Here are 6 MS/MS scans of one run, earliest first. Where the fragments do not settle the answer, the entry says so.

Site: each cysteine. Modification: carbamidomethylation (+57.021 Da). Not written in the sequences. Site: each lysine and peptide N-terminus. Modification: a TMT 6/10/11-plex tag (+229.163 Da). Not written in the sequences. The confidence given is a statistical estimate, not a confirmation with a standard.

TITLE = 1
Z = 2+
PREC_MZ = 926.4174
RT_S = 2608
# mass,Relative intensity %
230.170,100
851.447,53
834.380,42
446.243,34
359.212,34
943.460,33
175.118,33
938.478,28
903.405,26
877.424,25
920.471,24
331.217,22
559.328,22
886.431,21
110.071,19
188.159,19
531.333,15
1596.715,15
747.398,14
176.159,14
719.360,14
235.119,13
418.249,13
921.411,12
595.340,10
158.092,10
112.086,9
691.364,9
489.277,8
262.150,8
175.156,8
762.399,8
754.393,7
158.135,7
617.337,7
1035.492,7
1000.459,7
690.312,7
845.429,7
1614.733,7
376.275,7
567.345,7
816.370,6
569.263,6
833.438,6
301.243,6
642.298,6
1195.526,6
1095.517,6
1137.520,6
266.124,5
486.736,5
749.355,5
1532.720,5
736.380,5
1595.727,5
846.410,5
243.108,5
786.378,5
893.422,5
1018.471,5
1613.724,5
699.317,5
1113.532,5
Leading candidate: ESLCDS(ph)PHQNLSR (confidence 0.99)
Calculated mass: 1850.8185 Da
Bond coverage: 11 of 12
Observed mass: 1850.820 Da
Assigned peaks: 110.071 [H immonium], 112.086 [R-NH3 immonium], 158.092 [y1-NH3], 175.118 [y1], 230.170 [cleaved tag], 235.119 [internal PH], 243.108 [internal QN], 262.150 [y2], 266.124 [internal HQ], 331.217 [a1], 359.212 [b1], 418.249 [a2], 446.243 [b2], 489.277 [y4], 531.333 [a3], 559.328 [b3], 569.263 [b8-H3PO4++], 617.337 [y5], 690.312 [b10-H3PO4++], 691.364 [a4], 719.360 [b4], 736.380 [y6-H2O], 754.393 [y6], 816.370 [b5-H2O], 833.438 [y7-H2O], 834.380 [b5], 851.447 [y7], 877.424 [parent-H3PO4++], 903.405 [b6-H3PO4], 920.471 [y8-H3PO4], 1000.459 [b7-H3PO4], 1035.492 [y9-H3PO4], 1137.520 [b8-H3PO4], 1195.526 [y10-H3PO4]

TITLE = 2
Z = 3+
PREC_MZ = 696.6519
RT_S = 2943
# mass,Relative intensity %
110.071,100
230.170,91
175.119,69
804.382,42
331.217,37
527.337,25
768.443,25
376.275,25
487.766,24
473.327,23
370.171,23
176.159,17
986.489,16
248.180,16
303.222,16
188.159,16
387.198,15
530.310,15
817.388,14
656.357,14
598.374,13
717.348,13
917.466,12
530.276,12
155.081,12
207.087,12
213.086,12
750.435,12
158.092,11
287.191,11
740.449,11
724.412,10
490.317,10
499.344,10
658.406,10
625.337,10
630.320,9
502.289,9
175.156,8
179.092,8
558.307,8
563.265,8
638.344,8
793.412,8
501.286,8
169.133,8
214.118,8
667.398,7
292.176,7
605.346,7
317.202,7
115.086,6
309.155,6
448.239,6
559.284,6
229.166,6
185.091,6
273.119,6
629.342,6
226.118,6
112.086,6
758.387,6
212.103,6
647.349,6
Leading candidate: TPVAS(ph)THS(ph)ISSAATPDR isolated at M+1 (confidence 0.70); TPVAST(ph)HS(ph)ISSAATPDR isolated at M+1 (confidence 0.25)
Too few site-determining ions to place the modification firmly.
Observed mass: 2086.934 Da (M+1 peak)
Assigned peaks, taking the likeliest candidate: 110.071 [H immonium], 112.086 [R-NH3 immonium], 158.092 [y1-NH3], 175.119 [y1], 185.091 [internal PD-CO], 213.086 [internal PD], 230.170 [cleaved tag], 273.119 [y2-NH3], 303.222 [a1], 331.217 [b1], 370.171 [y3-NH3], 387.198 [y3], 499.344 [a3], 527.337 [b3], 559.284 [y5], 598.374 [b4], 630.320 [y6], 667.398 [b5-H3PO4], 717.348 [y7], 768.443 [b6-H3PO4], 804.382 [y8], 917.466 [y9], 986.489 [y10-H3PO4]

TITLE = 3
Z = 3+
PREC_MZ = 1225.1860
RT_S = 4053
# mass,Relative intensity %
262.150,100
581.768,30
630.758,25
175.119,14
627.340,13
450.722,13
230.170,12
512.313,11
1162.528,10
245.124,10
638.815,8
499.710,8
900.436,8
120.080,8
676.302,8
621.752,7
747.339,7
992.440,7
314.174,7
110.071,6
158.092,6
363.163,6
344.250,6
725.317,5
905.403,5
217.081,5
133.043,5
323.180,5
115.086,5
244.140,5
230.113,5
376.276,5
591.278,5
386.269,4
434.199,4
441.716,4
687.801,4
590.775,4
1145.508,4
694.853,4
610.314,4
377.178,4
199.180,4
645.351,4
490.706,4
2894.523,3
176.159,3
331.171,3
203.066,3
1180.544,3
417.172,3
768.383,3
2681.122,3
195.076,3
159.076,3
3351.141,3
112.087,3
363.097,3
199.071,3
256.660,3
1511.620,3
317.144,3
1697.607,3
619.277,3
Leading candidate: RGSDASDFDLLET(ph)QSACSDTSESSAAGGQGN(deam)SR (confidence 0.90)
Calculated mass: 3672.5322 Da
Bond coverage: 14 of 32
Observed mass: 3672.536 Da
Assigned peaks: 112.087 [R-NH3 immonium], 120.080 [F immonium], 133.043 [C(cam) immonium], 158.092 [y1-NH3], 159.076 [internal AS], 175.119 [y1], 199.071 [internal DT-H2O], 203.066 [internal SD], 217.081 [internal DT], 230.113 [internal SAA], 230.170 [cleaved tag], 244.140 [y2-H2O], 245.124 [y2-NH3], 256.660 [b3-H2O++], 262.150 [y2], 314.174 [b4-H2O++], 317.144 [internal SSAA], 323.180 [b4++], 363.097 [internal CSD], 377.178 [y3], 386.269 [b1], 417.172 [y4-NH3], 434.199 [y4], 450.722 [b7-H2O++], 512.313 [b3-H2O], 581.768 [b9-H2O++], 590.775 [b9++], 591.278 [b9++ isotope], 619.277 [y6], 627.340 [b4-H2O], 645.351 [b4], 676.302 [y7], 694.853 [b11-H2O++], 747.339 [y8], 768.383 [b12++], 900.436 [b7-H2O], 905.403 [y10], 992.440 [y11], 1162.528 [b9-H2O], 1180.544 [b9], 1511.620 [y16]

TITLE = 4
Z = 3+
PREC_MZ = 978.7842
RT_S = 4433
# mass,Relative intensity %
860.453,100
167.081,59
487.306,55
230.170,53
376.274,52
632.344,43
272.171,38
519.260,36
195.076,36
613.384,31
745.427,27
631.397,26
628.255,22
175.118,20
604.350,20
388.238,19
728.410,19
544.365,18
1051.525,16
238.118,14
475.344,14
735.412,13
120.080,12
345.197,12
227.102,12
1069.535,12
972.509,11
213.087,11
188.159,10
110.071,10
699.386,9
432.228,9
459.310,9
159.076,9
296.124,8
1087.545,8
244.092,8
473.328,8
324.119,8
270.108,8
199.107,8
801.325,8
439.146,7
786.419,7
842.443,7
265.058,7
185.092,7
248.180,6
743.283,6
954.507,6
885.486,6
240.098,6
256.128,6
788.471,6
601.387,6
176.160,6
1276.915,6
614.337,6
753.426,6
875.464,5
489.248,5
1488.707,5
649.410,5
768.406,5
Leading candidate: DSSIIDPGTEQDLPS(ph)PENSS(ph)VK isolated at M+1 (confidence 0.30); DSSIIDPGT(ph)EQDLPS(ph)PEN(deam)SSVK (confidence 0.25); DSSIIDPGT(ph)EQDLPSPENSS(ph)VK isolated at M+1 (confidence 0.20); DSSIIDPGT(ph)EQDLPS(ph)PENSSVK isolated at M+1 (confidence 0.10)
Observed mass: 2933.331 Da (M+1 peak)
Assigned peaks, taking the likeliest candidate: 230.170 [cleaved tag], 238.118 [internal PGT-H2O], 256.128 [internal PGT], 270.108 [internal DPG], 345.197 [b1], 376.274 [y1], 432.228 [b2], 475.344 [y2], 519.260 [b3], 544.365 [y3-H3PO4], 604.350 [a4], 614.337 [b4-H2O], 628.255 [internal PGTEQD], 631.397 [y4-H3PO4], 632.344 [b4], 745.427 [b5], 842.443 [b6-H2O], 860.453 [b6]

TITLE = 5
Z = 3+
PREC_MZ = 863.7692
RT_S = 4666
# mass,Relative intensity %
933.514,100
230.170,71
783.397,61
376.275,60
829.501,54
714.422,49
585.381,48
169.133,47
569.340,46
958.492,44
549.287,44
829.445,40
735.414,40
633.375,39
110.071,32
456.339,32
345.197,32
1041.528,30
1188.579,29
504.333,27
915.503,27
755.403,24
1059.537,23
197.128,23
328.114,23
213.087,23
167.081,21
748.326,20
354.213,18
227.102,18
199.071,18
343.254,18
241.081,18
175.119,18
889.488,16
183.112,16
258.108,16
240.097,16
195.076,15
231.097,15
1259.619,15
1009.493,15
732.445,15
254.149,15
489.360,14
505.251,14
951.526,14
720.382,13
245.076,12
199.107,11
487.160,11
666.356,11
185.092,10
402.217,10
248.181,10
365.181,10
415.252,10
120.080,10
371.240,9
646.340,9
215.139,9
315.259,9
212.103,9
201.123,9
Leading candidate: LLEEN(deam)ET(ph)EAVTVPTPSPTPVR (confidence 0.85)
Calculated mass: 2588.2825 Da
Bond coverage: 10 of 20
Observed mass: 2588.286 Da
Assigned peaks: 175.119 [y1], 230.170 [cleaved tag], 315.259 [a1], 343.254 [b1], 354.213 [y3-NH3], 371.240 [y3], 456.339 [b2], 569.340 [y5], 585.381 [b3], 714.422 [b4], 735.414 [y7-H2O], 829.445 [b5], 933.514 [y9-H2O], 951.526 [y9], 958.492 [b6], 1041.528 [b7-H3PO4]

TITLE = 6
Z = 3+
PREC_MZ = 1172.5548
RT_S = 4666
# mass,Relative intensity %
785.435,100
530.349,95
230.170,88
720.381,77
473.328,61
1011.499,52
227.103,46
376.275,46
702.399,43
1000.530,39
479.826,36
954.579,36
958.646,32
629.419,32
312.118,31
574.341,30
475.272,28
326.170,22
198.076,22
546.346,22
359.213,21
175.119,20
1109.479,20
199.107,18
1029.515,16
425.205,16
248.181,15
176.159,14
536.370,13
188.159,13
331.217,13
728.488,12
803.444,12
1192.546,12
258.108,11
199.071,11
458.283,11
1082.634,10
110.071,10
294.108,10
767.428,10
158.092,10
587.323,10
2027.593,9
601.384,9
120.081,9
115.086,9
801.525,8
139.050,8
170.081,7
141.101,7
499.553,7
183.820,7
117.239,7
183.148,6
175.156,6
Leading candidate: TGSVQT(ph)PPDLES(ph)SEEVDAAEGAPEVVGPK isolated at M+2 (confidence 0.45); TGSVQT(ph)PPDLESS(ph)EEVDAAEGAPEVVGPK isolated at M+2 (confidence 0.35); TGSVQTPPDLES(ph)S(ph)EEVDAAEGAPEVVGPK isolated at M+2 (confidence 0.10)
Too few site-determining ions to place the modification firmly.
Observed mass: 3514.643 Da (M+2 peak)
Assigned peaks, taking the likeliest candidate: 230.170 [cleaved tag], 258.108 [internal DAA], 326.170 [internal PDL], 331.217 [b1], 376.275 [y1], 473.328 [y2], 475.272 [b3], 530.349 [y3], 546.346 [a4], 574.341 [b4], 629.419 [y4], 702.399 [b5], 728.488 [y5], 785.435 [b6-H3PO4], 954.579 [y7], 1082.634 [y9], 1192.546 [b9]

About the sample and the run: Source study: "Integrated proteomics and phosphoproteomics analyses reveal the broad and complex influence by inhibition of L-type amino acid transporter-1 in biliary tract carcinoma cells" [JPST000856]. Species of origin: Homo sapiens. Cells treated with JPH203 for 1 day; proteins digested, TMT-labelled, phosphopeptides enriched by immobilized metal affinity chromatography (IMAC) or whole proteome analysed; fractionated; LC-MS/MS on Q Exactive with MS2-based TMT quantitation. Sample conditions: strain: KKU-100; material: biliary tract cancer cells; extract: IMAC phosphopeptide enrichment. Enzymatic digestion was performed using trypsin. Measured on Q Exactive.